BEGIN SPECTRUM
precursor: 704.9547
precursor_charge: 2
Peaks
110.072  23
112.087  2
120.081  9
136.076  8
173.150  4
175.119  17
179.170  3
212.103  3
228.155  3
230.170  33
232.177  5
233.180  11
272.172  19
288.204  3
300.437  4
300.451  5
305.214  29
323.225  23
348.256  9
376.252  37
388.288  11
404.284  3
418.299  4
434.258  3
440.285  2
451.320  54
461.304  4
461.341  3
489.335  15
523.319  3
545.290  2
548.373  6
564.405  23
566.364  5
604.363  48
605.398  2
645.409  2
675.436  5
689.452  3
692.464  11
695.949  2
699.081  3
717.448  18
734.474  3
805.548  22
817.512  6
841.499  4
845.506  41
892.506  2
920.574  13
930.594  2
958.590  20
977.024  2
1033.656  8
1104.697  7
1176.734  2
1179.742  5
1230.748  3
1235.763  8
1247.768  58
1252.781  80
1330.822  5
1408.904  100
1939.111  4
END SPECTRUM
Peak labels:
305.214: cleaved tag
348.256: a1
376.252: b1
451.320: y1
461.341: a2
489.335: b2
564.405: y2
604.363: b3
675.436: y3-17
689.452: a4
692.464: y3
695.949: prec-18^2
717.448: b4
805.548: y4
817.512: a5
845.506: b5
920.574: y5
930.594: a6
958.590: b6
1033.656: y6
1408.904: prec
Rank 1: [TMTpro]-AIDLQIK[TMTpro]
How sure: secure, 99%
Mods: a TMTpro tag on the N-terminus and a TMTpro tag on K7
Elemental formula: C52[13C]14H115N11[15N]4O17
Theoretical neutral mass: 1407.8946 Da
Error: +0.1 ppm
Share of listed intensity explained: 53%
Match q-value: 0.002
Protein's organism: Homo sapiens
Precursor neutral mass: 1407.895 Da

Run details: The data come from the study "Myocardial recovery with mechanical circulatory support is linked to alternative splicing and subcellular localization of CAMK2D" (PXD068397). The origin of the sample is Homo sapiens. The enzyme used for digestion was trypsin. For these measurements the instrument was Q Exactive HF-X. Multiply charged fragments may be listed at their singly charged m/z, since the data were charge-deconvoluted.